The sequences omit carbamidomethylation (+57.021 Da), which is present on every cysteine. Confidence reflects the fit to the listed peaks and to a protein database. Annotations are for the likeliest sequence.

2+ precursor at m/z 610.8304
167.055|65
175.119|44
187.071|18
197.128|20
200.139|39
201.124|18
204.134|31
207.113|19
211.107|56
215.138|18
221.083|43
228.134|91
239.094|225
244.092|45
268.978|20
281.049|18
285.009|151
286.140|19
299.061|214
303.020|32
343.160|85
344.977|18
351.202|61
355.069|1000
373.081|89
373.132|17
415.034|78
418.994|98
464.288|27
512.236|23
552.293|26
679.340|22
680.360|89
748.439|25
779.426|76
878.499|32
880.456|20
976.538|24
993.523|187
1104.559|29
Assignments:
204.134: y2
351.202: y3
464.288: y4
680.360: y6
779.426: y7
878.499: y8
993.523: y9
228.134: b2
343.160: b3
1104.559: y10-NH3
552.293: y10-H2O(2+)
211.107: b2-NH3
200.139: a2
Peptide matches:
  VQDVVSEIFGK, 0.99
Error: +1.1 ppm
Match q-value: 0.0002
Order taken from the database: V1-Q2, S6-E7, G10-K11

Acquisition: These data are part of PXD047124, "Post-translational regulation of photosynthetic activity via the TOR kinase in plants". The origin of the sample is Nicotiana benthamiana. The sample: material: leaf; treatment: biotin labelling; time: 2 h; extract: streptavidin enrichment of biotinylated proteins. Cleavage enzyme: trypsin. MS instrument: Q Exactive | fragmentation: HCD.